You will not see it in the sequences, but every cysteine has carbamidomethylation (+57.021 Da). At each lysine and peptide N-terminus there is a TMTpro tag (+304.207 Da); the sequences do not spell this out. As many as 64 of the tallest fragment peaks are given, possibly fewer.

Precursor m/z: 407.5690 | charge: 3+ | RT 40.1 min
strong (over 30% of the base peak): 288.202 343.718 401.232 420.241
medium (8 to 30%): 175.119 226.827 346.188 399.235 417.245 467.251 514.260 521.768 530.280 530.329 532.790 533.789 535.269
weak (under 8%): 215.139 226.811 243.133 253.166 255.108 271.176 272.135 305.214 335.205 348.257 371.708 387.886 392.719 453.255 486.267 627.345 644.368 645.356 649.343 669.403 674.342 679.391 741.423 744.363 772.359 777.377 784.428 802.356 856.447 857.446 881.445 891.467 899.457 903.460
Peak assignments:
y1 175.12
internal IE-CO 215.14
internal IE 243.13
y2-NH3 271.18
internal DR 272.14
y2 288.20
whole tag 305.21
y5-NH3²⁺ 335.21
y5²⁺ 343.72
b3²⁺ 346.19
y6-NH3²⁺ 392.72
y3-H2O 399.24
y6²⁺ 401.23
y3 417.25
b1 420.24
b5²⁺ 467.25
internal DRIE 514.26
y4 530.33
b2 535.27
y5-NH3 669.40
b3-NH3 674.34
y6-NH3 784.43
Proposed sequence: DDRIEIR
ID confidence: 0.99
Mods: only the fixed ones; Formula: C45[13C]7H90N14[15N]2O17; Calculated monoisotopic mass: 1219.6845 Da; Error: +0.5 ppm; Explained intensity: 74%; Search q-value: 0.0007; Species: Bdellovibrio bacteriovorus; Precursor neutral mass: 1219.685 Da; Residues the ladder does not order: none

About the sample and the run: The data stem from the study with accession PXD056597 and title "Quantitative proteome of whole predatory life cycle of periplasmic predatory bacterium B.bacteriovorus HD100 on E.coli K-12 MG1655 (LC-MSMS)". Sampled organism(s): Bdellovibrio bacteriovorus HD100. Recorded for this sample: strain: HD100 and K-12 MG1655; material: cell pellet; genotype: wild type; medium: Ca/HEPES buffer. For digestion, trypsin was used. Instrument used: Orbitrap Fusion Lumos.